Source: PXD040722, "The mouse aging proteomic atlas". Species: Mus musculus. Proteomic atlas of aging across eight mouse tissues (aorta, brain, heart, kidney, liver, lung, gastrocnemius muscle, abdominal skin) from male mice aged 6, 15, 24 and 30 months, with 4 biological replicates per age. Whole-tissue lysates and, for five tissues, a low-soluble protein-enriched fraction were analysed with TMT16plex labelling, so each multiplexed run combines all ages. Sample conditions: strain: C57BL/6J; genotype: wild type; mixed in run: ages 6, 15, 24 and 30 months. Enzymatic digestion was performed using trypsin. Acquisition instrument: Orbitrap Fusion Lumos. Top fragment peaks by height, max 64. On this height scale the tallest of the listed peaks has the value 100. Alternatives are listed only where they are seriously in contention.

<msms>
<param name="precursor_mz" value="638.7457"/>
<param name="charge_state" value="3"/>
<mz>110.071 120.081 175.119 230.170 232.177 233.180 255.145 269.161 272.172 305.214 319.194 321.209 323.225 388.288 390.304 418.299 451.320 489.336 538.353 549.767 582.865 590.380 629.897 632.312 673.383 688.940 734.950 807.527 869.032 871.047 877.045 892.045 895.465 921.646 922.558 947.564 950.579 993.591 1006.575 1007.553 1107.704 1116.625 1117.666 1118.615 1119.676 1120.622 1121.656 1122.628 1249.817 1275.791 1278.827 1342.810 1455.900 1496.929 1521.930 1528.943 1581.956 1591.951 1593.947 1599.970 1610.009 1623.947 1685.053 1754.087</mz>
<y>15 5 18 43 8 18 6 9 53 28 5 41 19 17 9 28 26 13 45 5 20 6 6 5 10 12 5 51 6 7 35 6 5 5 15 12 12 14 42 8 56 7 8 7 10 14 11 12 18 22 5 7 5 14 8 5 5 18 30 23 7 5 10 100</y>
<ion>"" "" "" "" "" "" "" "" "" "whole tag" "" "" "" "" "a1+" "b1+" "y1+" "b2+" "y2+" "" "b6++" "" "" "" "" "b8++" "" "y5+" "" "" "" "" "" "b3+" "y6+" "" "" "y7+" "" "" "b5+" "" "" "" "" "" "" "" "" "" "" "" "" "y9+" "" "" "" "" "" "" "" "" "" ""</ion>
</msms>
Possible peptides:
1. (tmtpro)-LAK(tmtpro)ADGIVSK(tmtpro)	almost certain
Mods: a TMTpro tag on the N-terminus, a TMTpro tag on K3 and a TMTpro tag on K10; Chemical formula: C68[13C]21H155N15[15N]6O23; Calculated mass: 1913.2131 Da; Intensity explained: 31%; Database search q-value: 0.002; Measured neutral mass: 1913.215 Da; Order not fixed by the main ion series: I7-V8